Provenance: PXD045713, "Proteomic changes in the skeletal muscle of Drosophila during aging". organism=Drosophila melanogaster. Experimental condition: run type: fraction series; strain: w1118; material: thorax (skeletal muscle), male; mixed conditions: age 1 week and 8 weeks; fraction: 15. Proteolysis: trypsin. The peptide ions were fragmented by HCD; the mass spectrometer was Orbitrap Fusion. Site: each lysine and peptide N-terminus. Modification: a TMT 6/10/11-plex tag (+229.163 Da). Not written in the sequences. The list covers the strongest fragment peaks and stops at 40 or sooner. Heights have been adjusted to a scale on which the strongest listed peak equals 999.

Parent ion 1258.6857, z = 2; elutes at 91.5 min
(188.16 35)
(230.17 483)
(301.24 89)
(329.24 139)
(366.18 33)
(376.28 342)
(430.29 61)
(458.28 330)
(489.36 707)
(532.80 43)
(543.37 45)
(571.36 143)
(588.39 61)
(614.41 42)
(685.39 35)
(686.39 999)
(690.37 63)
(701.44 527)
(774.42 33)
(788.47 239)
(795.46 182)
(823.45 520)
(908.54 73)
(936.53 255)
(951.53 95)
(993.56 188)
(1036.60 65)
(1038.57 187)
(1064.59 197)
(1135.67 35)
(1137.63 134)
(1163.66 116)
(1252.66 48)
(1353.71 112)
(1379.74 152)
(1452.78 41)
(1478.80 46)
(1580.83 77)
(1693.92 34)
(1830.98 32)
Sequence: VELDHLGAVTDVSYSPDLK [99%]
Precursor mass error: -0.3 ppm | Share of listed intensity explained: 97% | Bond coverage: 17 of 18 | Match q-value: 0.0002 | Order not shown by the fragments: P16-D17
Fragment assignments: y1 = 376.28 | y2 = 489.36 | y4 = 701.44 | y5 = 788.47 | y6 = 951.53 | y7 = 1038.57 | y8 = 1137.63 | y9 = 1252.66 | y10 = 1353.71 | y11 = 1452.78 | y13 = 1580.83 | y14 = 1693.92 | y15 = 1830.98 | b1 = 329.24 | b2 = 458.28 | b3 = 571.36 | b4 = 686.39 | b5 = 823.45 | b6 = 936.53 | b7 = 993.56 | b8 = 1064.59 | b9 = 1163.66 | b11 = 1379.74 | b11^2 = 690.37 | b12 = 1478.80 | b13-18^2 = 774.42 | a1 = 301.24 | a2 = 430.29 | a3 = 543.37 | a5 = 795.46 | a6 = 908.54 | a8 = 1036.60 | a9 = 1135.67 | int. LDH = 366.18 | intact tag = 230.17